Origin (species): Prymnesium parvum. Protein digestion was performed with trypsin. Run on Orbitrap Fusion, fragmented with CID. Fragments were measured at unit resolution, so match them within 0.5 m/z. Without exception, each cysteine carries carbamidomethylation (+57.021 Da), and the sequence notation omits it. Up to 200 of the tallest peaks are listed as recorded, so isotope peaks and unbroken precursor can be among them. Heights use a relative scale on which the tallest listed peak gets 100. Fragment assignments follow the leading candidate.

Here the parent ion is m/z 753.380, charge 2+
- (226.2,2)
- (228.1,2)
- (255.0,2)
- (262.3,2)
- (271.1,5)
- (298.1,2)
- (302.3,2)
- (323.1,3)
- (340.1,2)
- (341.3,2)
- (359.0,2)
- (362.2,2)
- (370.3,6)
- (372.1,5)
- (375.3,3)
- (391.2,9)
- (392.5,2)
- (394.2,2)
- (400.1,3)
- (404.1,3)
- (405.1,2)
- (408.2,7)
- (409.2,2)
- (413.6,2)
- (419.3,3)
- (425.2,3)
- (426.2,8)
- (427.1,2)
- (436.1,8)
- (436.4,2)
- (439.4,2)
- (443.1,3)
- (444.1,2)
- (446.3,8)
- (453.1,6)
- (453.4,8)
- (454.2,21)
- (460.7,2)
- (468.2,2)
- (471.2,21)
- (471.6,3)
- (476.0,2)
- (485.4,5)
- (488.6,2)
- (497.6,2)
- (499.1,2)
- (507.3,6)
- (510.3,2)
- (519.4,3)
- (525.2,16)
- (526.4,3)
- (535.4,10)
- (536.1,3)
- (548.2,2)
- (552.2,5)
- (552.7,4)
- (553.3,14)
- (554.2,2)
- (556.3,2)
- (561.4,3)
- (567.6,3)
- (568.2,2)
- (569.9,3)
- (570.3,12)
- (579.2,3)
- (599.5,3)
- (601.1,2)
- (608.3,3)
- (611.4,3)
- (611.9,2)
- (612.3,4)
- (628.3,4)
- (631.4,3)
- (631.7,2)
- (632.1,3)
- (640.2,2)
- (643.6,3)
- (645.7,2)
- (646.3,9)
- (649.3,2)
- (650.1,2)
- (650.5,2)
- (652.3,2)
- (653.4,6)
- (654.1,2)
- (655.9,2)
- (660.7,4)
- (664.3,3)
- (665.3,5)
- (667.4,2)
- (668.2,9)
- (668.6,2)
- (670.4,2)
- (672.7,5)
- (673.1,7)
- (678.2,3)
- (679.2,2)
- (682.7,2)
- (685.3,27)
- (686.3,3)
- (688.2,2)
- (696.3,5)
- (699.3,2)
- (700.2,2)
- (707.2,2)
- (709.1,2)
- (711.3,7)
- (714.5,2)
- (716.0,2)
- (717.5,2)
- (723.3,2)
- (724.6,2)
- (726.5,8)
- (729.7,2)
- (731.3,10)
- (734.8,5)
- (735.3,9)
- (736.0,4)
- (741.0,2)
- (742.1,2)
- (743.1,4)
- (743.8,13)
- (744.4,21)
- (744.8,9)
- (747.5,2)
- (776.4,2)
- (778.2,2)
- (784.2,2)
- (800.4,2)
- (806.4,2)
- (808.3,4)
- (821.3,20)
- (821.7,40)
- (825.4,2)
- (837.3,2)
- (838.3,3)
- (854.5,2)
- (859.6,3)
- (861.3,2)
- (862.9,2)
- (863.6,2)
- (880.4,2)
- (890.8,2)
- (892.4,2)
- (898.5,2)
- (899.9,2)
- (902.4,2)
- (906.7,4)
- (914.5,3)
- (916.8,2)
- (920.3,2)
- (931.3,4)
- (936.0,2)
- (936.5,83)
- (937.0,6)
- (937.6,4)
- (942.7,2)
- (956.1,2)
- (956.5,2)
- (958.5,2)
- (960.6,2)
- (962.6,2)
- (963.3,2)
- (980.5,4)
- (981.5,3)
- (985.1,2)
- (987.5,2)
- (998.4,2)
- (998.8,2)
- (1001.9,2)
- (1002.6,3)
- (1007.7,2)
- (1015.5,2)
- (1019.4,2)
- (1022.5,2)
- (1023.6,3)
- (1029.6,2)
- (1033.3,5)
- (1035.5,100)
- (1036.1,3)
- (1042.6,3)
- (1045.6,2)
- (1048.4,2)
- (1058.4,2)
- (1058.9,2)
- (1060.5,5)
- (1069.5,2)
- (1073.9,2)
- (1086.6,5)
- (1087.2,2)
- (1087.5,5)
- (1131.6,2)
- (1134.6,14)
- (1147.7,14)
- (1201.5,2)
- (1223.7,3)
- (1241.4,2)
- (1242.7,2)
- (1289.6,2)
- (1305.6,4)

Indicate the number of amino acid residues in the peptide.
Length: 14 residues.

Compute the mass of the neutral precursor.
Take the m/z, subtract 1.00728, multiply what remains by 2, and you get 1504.745 Da.

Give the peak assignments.
y3 (375.3) | y4 (446.3) | y5 (561.4) | y7 (821.3) | y8 (936.5) | y9 (1035.5) | y10 (1134.6) | y12 (1305.6) | b4 (372.1) | b5 (471.2) | b6 (570.3) | b7 (685.3) | b10 (1060.5) | b11 (1131.6) | b5-NH3 (454.2) | b6-H2O (552.2) | b6-NH3 (553.3) | precursor-H2O++ (744.4) | b6-NH3 isotope (554.2) | b7 isotope (686.3)

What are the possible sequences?
SLGNVVDPYDALSR
Certainty: very high, 99%

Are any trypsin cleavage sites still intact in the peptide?
None present.

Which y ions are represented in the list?
y3, y4, y5, y7, y8, y9, y10 and y12.

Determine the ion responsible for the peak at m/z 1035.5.
The signal at m/z 1035.5 is annotated y9: the last 9 residues (VDPYDALSR), charge 1+.